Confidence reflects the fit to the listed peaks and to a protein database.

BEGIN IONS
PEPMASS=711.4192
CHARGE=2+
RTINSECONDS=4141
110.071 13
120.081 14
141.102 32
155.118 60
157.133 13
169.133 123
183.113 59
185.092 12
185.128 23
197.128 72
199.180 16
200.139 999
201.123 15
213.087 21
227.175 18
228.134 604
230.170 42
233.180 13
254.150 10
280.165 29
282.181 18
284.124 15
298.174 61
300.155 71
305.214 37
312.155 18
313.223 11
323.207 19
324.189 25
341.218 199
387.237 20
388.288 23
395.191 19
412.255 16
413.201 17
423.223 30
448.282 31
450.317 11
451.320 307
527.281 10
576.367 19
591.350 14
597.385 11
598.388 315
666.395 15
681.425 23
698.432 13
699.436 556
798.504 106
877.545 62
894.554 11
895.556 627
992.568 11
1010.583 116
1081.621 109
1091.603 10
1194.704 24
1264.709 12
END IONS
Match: NIIADPVTFK(tmtpro)
Match confidence: 99%
Mods: a TMTpro tag on K10; Formula: C60[13C]7H109N13[15N]2O18; Calculated mass: 1420.8251 Da; Share of listed intensity explained: 92%; Cleavages seen: 8 of 9; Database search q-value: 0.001; Order not fixed by the main ion series: N1-I2
Ions assigned:
- 451.320: y1+ +K(tmtpro)
- 598.388: y2+ +F
- 699.436: y3+ +T
- 798.504: y4+ +V
- 895.556: y5+ +P
- 448.282: y5++
- 1010.583: y6+ +D
- 1081.621: y7+ +A
- 1194.704: y8+ +I
- 228.134: b2+ +NI
- 341.218: b3+ +I
- 412.255: b4+ +A
- 527.281: b5+ +D
- 681.425: y3-H2O+
- 877.545: y5-H2O+
- 992.568: y6-H2O+
- 323.207: b3-H2O+
- 324.189: b3-NH3+
- 200.139: a2+
- 313.223: a3+
- 157.133: internal-IA-CO
- 169.133: internal-PV-CO
- 183.113: internal-VT-H2O
- 185.092: internal-DP-CO
- 185.128: internal-IA
- 197.128: internal-PV
- 199.180: internal-II-CO
- 201.123: internal-VT
- 213.087: internal-DP
- 227.175: internal-II
- 280.165: internal-PVT-H2O
- 284.124: internal-ADP
- 298.174: internal-PVT
- 300.155: internal-IAD
- 312.155: internal-DPV
- 413.201: internal-DPVT
- 120.081: imm. F
- 305.214: tag ion

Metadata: In terms of species, the sample is from Rattus norvegicus. The proteins underwent trypsin digestion. Acquisition instrument: Q Exactive HF.